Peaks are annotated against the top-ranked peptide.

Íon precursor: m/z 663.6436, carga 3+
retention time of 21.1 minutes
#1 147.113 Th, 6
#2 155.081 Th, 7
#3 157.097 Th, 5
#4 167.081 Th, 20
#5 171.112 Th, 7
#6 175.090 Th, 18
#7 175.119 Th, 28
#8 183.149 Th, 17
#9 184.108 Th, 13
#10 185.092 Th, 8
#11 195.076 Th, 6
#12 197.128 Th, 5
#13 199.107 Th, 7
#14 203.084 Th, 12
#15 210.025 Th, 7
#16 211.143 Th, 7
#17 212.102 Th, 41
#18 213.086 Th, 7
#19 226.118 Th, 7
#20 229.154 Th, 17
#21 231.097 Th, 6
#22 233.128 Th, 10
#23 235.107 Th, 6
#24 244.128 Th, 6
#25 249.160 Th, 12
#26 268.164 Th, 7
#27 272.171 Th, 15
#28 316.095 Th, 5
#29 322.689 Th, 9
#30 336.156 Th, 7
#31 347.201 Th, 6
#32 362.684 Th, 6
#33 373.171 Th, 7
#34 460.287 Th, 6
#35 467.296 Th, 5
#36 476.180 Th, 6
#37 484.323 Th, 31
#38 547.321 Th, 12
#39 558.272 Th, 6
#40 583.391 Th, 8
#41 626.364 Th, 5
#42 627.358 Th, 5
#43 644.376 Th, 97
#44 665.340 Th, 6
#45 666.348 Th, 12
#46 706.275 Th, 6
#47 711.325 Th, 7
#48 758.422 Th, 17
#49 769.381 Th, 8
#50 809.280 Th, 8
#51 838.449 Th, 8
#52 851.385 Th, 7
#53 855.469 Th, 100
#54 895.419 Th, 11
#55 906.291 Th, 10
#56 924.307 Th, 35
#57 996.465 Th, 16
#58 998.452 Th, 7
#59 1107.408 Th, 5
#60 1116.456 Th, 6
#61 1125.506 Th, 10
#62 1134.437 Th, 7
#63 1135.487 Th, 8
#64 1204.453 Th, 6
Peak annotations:
175.119 → y1
347.201 → y3
460.287 → y4
547.321 → y5
644.376 → y6
322.689 → y6^2
758.422 → y7
855.469 → y8
244.128 → b2
373.171 → b3
476.180 → b4
706.275 → b6
809.280 → b7
924.307 → b8
1134.437 → b10
626.364 → y6-H2O
838.449 → y8-NH3
226.118 → b2-H2O
906.291 → b8-H2O
157.097 → internal-PS-CO
167.081 → internal-PS-H2O
183.149 → internal-PL-CO
184.108 → internal-PN-CO
185.092 → internal-PS
211.143 → internal-PL
212.102 → internal-PN
213.086 → internal-DP
231.097 → internal-TE
316.095 → internal-CDP
Match: DKECTECDPLPNPSLTAR (confident)
PTMs: none
Theoretical neutral mass: 1987.8979 Da
Precursor error: +5.5 ppm
Bond coverage: 13 of 17
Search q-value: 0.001
Source protein: CD27 antigen (CD27, P26842)
Organism: Homo sapiens
Observed mass: 1987.909 Da
Order not shown by the fragments: D1-K2, T5-E6, P9-L10, T16-A17

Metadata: Taxon: Homo sapiens. Protein cleavage by trypsin. Instrument = Q Exactive; fragmentation = HCD.